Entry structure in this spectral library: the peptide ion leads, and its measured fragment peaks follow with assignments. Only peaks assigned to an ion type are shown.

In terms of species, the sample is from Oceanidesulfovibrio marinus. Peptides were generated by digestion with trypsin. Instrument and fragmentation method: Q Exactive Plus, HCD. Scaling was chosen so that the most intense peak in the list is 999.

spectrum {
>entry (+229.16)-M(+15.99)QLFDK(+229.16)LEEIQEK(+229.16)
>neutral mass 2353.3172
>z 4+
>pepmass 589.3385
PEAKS
102.06[357] immonium E
104.05[999] immonium M
120.08[562] immonium F
230.17[282] intact tag
308.19[106] y3-H2O²⁺
376.28[609] y1
505.26[160] b2
505.32[336] y2
616.35[138] y3-NH3
618.35[120] b3
619.35[276] b6²⁺
633.38[251] y3
675.90[100] b7²⁺
740.42[132] b8²⁺
804.94[256] b9²⁺
}
Match confidence: very high

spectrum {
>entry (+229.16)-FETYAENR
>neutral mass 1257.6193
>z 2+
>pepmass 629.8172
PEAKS
102.06[82] immonium E
112.09[110] immonium R-NH3
136.08[154] immonium Y
157.11[39] y1-H2O
158.09[152] y1-NH3
175.12[553] y1
201.09[48] int. AE
230.17[518] intact tag
272.13[257] y2-NH3
289.16[999] y2
349.24[101] a1
377.24[165] b1
478.28[60] a2
506.28[205] b2
607.33[200] b3
620.81[119] prec-H2O²⁺
621.30[211] prec-NH3²⁺
652.30[45] y5
752.38[31] b4-H2O
753.35[135] y6
770.39[263] b4
841.43[262] b5
882.39[167] y7
942.48[81] a6
970.47[398] b6
}
Match confidence: very high

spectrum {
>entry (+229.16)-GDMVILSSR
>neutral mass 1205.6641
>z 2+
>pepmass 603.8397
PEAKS
112.09[56] immonium R-NH3
158.09[60] y1-NH3
175.12[228] y1
230.17[999] intact tag
245.12[90] y2-NH3
287.19[40] b1
332.16[75] y3-NH3
402.22[241] b2
445.24[53] y4-NH3
533.26[72] b3
594.84[172] prec-H2O²⁺
632.32[221] b4
745.41[237] b5
805.46[122] y7
858.50[53] b6
945.53[49] b7
}
Match confidence: very high

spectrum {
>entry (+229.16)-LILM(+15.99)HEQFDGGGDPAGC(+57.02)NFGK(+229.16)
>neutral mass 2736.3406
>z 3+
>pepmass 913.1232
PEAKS
110.07[239] immonium H
120.08[111] immonium F
230.17[517] intact tag
343.25[140] b1
376.27[358] y1
427.26[164] b5²⁺
433.30[708] y2
456.34[143] b2
491.78[357] b6²⁺
540.28[736] y8²⁺
555.81[547] b7²⁺
569.42[184] b3
580.37[399] y3
629.34[187] b8²⁺
652.46[115] b4-CH4SO
686.86[341] b9²⁺
694.41[299] y4
716.46[218] b4
772.39[109] b12²⁺
821.40[132] b13-NH3²⁺
829.90[804] b13²⁺
853.52[118] b5
854.44[174] y5
911.46[533] y6
1079.55[999] y8
1365.64[112] y12
1594.80[111] b13-CH4SO
}
Match confidence: very high

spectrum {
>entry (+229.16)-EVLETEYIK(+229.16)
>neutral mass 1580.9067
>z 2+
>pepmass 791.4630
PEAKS
136.08[82] immonium Y
230.17[897] intact tag
331.22[195] a1
359.21[815] b1
376.27[999] y1
430.29[140] a2
458.28[584] b2
489.36[271] y2
543.37[37] a3
571.36[386] b3
652.42[400] y3
700.41[434] b4
781.46[151] y4
782.46[321] prec-H2O²⁺
801.46[117] b5
864.51[24] y5-H2O
882.51[336] y5
902.50[30] a6
912.49[33] b6-H2O
930.50[276] b6
993.55[53] y6-H2O
1011.55[228] y6
1065.56[40] a7
1093.56[261] b7
1124.64[253] y7
1206.64[168] b8
1223.71[231] y8
}
Match confidence: very high